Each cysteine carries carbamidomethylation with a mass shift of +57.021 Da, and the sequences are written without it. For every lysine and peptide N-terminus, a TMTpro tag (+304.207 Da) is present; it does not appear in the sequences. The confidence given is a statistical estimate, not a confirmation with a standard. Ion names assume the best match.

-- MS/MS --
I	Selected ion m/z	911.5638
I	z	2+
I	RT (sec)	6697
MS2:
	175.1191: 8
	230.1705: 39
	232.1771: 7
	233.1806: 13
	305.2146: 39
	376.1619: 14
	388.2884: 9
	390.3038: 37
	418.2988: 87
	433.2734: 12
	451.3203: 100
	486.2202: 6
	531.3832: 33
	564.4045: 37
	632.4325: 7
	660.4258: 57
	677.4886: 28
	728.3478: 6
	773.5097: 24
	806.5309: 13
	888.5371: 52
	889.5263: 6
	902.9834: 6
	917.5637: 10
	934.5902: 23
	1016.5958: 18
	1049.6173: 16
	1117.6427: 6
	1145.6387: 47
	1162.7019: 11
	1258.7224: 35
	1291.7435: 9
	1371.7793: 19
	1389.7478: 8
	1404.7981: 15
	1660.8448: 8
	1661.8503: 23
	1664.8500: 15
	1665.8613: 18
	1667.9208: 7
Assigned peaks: y1 (451.3203), y2 (564.4045), y3 (677.4886), y4 (806.5309), y5 (934.5902), y6 (1049.6173), y7 (1162.7019), y8 (1291.7435), b1 (418.2988), b2 (531.3832), b3 (660.4258), b4 (773.5097), b5 (888.5371), b6 (1016.5958), b7 (1145.6387), b8 (1258.7224), y5-NH3 (917.5637), a1 (390.3038), a3 (632.4325), a7 (1117.6427), internal ELDQ (486.2202), cleaved tag (305.2146)
Leading candidate: ILELDQELIK 99%
Intensity explained: 75%
Cleavages seen: 9 of 9
Protein match: DNA repair protein RAD50 (RAD50, Q92878)
Residues: 474-483
Organism: Homo sapiens
Neutral mass: 1821.113 Da

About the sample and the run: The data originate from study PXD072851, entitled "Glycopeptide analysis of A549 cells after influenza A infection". Experimental condition: organism: Homo sapiens; influenza A virus; strain: A549; material: cells; fraction: F14. Digestion enzyme: trypsin. Precursor fragmentation: HCD.